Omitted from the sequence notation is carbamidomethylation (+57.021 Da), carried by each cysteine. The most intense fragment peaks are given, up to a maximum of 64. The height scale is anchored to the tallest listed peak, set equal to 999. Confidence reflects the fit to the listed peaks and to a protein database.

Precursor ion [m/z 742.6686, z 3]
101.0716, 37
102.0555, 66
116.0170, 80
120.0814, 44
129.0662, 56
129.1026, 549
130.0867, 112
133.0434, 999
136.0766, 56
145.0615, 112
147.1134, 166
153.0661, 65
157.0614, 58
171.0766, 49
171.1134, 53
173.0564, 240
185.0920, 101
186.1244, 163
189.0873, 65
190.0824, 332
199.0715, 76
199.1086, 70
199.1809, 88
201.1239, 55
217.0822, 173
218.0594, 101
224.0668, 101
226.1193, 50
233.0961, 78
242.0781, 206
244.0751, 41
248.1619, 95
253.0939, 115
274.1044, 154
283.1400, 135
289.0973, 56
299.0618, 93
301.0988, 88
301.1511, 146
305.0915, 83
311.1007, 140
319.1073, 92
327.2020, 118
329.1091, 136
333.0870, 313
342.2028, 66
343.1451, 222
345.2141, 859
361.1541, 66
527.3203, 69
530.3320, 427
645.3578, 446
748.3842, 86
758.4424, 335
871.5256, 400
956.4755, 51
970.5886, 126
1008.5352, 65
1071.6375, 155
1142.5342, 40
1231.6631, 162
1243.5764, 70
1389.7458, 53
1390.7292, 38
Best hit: DGCSEGACGTCTVLIDGKPTK
Conf.: 0.99
Monoisotopic mass: 2224.9763 Da; Explained intensity: 77%; Protein: Selenium-dependent molybdenum hydroxylase 1 (xdh, A0A0B7GUE1); Residues the ladder does not order: D1-G2, S4-C8, G9-T10, G17-K18
Fragment annotation:
- internal GA-CO, 101.0716
- imm. E, 102.0555
- internal GA, 129.0662
- y1-H2O, 129.1026
- y1-NH3, 130.0867
- imm. C(cam), 133.0434
- a2, 145.0615
- y1, 147.1134
- internal PT-CO, 171.1134
- b2, 173.0564
- internal GK, 186.1244
- internal SE-CO, 189.0873
- internal SE-H2O, 199.0715
- internal PT, 199.1086
- internal TV, 201.1239
- internal SE, 217.0822
- internal GC, 218.0594
- y2, 248.1619
- internal SEG, 274.1044
- internal GAC, 289.0973
- internal CGT-H2O, 301.0988
- internal DGK, 301.1511
- a3, 305.0915
- internal CGT, 319.1073
- y3-H2O, 327.2020
- b3, 333.0870
- internal LID, 342.2028
- internal CTV-H2O, 343.1451
- y3, 345.2141
- internal CTV, 361.1541
- y10-H2O++, 527.3203
- y5, 530.3320
- y6, 645.3578
- y7, 758.4424
- y8, 871.5256
- y9, 970.5886
- y10, 1071.6375
- y11, 1231.6631
- y13, 1389.7458

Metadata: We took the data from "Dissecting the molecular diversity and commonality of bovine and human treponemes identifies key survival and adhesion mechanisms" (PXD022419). Sample conditions: material: cell pellet. Proteins were subjected to digestion with trypsin. Data were collected on Q Exactive.